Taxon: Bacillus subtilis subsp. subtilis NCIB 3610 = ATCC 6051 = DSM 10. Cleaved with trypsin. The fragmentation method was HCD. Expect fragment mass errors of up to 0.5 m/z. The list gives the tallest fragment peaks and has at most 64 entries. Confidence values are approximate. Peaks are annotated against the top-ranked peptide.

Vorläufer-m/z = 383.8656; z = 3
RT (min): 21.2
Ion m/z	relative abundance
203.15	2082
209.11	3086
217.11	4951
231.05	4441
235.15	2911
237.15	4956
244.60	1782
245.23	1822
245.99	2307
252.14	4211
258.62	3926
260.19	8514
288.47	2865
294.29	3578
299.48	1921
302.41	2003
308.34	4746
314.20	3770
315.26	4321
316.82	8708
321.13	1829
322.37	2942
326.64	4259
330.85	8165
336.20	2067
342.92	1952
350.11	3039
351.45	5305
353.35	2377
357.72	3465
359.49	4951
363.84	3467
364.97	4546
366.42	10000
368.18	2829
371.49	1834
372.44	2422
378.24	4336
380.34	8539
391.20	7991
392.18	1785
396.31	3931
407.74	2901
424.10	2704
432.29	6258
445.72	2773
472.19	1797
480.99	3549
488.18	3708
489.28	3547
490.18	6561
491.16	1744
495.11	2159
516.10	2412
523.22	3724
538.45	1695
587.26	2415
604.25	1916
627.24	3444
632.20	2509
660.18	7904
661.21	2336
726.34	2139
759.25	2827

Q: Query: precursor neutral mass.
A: Neutral mass = 3 × (m/z − 1.00728) = 1148.575 Da.

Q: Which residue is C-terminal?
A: Lysine (K).

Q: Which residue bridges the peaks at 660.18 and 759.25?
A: The match is valine (V): gap 99.07, residue mass 99.07.

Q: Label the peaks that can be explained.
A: 260.19: y2; 391.20: y3; 490.18: y4; 627.24: y5; 314.20: y5 2+; 726.34: y6; 363.84: y6 2+; 432.29: y7 2+; 424.10: b4; 523.22: b5; 660.18: b6; 330.85: b6 2+; 759.25: b7; 380.34: b7 2+; 445.72: b8 2+; 392.18: y3 M+1; 491.16: y4 M+1; 661.21: b6 M+1

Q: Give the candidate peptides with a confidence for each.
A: GDNHVHVMIK - 99%

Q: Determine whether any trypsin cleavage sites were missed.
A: The peptide contains none.

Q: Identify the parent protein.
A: UPF0111 protein YkaA (ykaA, O34454), residues 52 to 61.